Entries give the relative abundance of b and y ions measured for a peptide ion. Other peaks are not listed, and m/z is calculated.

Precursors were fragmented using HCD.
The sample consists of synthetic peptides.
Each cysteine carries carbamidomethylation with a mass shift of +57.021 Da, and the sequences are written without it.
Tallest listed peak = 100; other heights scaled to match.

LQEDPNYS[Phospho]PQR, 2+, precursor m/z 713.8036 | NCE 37
400.230 ... 100 = y3
242.150 ... 78 = b2
941.388 ... 40 = y7
175.119 ... 28 = y1
371.193 ... 12 = b3
471.197 ... 8 = y7^2+
486.219 ... 6 = b4
567.229 ... 6 = y4
303.178 ... 5 = y2

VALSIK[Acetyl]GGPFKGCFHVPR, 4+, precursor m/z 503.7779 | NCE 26
614.666 ... 100 = y16^3+
576.972 ... 84 = y15^3+
679.843 ... 62 = y12^2+
764.896 ... 47 = y13^2+
510.266 ... 46 = y13^3+
547.957 ... 39 = b15^3+
171.113 ... 33 = b2
638.345 ... 30 = y17^3+
864.954 ... 24 = y15^2+
371.229 ... 16 = b4
821.432 ... 15 = b15^2+
284.197 ... 14 = b3
651.332 ... 10 = y11^2+
622.821 ... 8 = y10^2+
272.172 ... 4 = y2
872.420 ... 4 = y7

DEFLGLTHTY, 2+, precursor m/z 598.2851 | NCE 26
691.341 ... 100 = y6
245.077 ... 43 = b2
392.145 ... 42 = b3
804.425 ... 40 = y7
951.493 ... 34 = y8
521.235 ... 14 = y4
182.081 ... 13 = y1
476.250 ... 13 = y8^2+
505.229 ... 13 = b4
634.320 ... 8 = y5
420.188 ... 7 = y3
283.129 ... 4 = y2
562.251 ... 4 = b5
675.335 ... 3 = b6
402.716 ... 2 = y7^2+
913.441 ... 2 = b8
1014.489 ... 1 = b9
1080.536 ... 1 = y9

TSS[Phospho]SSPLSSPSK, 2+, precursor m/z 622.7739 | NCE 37
715.398 ... 100 = y7
331.198 ... 80 = y3
505.262 ... 49 = y5
418.230 ... 33 = y4
358.203 ... 26 = y7^2+
618.346 ... 26 = y6
189.087 ... 25 = b2
147.113 ... 24 = y1
802.430 ... 21 = y8
889.463 ... 20 = y9
234.145 ... 19 = y2
1056.461 ... 5 = y10

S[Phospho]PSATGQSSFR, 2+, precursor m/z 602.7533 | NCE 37
782.379 ... 100 = y7
853.416 ... 90 = y8
681.331 ... 77 = y6
496.251 ... 29 = y4
940.448 ... 29 = y9
175.119 ... 18 = y1
265.058 ... 16 = b2
624.310 ... 14 = y5
409.219 ... 10 = y3
322.187 ... 6 = y2
1037.501 ... 4 = y10
352.090 ... 3 = b3
519.254 ... 3 = y10^2+

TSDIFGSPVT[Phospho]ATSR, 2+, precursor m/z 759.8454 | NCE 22
955.424 ... 100 = y9
1102.493 ... 77 = y10
811.371 ... 68 = y7
417.198 ... 46 = b4
564.266 ... 41 = b5
304.114 ... 35 = b3
898.403 ... 32 = y8
708.320 ... 22 = b7
665.806 ... 18 = y12^2+
363.199 ... 13 = y3
551.750 ... 13 = y10^2+
621.288 ... 12 = b6
608.292 ... 10 = y11^2+
262.151 ... 9 = y2
709.322 ... 8 = y13^2+
615.250 ... 7 = y5
904.441 ... 6 = b9
434.236 ... 5 = y4
1156.492 ... 4 = b11
189.087 ... 3 = b2
1215.577 ... 3 = y11
1330.604 ... 3 = y12
175.119 ... 2 = y1

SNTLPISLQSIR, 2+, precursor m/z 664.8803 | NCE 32
913.547 ... 100 = y8
303.130 ... 36 = b3
202.082 ... 19 = b2
703.410 ... 11 = y6
457.277 ... 10 = y8^2+
816.494 ... 4 = y7
1026.631 ... 4 = y9
175.119 ... 3 = y1
503.294 ... 3 = y4
375.235 ... 2 = y3
416.214 ... 2 = b4
616.378 ... 2 = y5
1127.678 ... 2 = y10

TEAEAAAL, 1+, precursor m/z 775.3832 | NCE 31
302.135 ... 100 = b3
231.098 ... 76 = b2
573.251 ... 48 = b6
431.177 ... 46 = b4
502.214 ... 43 = b5
203.139 ... 28 = y2

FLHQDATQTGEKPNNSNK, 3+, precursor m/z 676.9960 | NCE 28
816.385 ... 100 = y15^2+
673.326 ... 85 = y6
884.916 ... 85 = y16^2+
398.219 ... 62 = b3
752.355 ... 62 = y14^2+
694.842 ... 31 = y13^2+
987.485 ... 31 = y9
1088.533 ... 31 = y10
147.113 ... 23 = y1
641.304 ... 23 = b5
261.156 ... 15 = y2
401.214 ... 15 = y7^2+
462.231 ... 15 = y4
526.277 ... 15 = b4
659.323 ... 15 = y12^2+
801.421 ... 15 = y7
813.389 ... 15 = b7
941.448 ... 15 = b8
1228.559 ... 15 = b11
544.770 ... 8 = y10^2+

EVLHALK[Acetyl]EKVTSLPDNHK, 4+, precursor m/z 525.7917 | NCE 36
610.294 ... 100 = y5
305.651 ... 41 = y5^2+
147.113 ... 37 = y1
513.242 ... 28 = y4
398.215 ... 25 = y3
962.531 ... 25 = b8
240.134 ... 13 = b4^2+
663.382 ... 13 = b6
833.488 ... 13 = b7
550.298 ... 12 = b5
595.351 ... 12 = b10^2+
284.172 ... 11 = y2
229.118 ... 10 = b2
479.261 ... 5 = b4
911.458 ... 5 = y8
689.390 ... 4 = b12^2+
811.449 ... 4 = y14^2+
719.388 ... 3 = y12^2+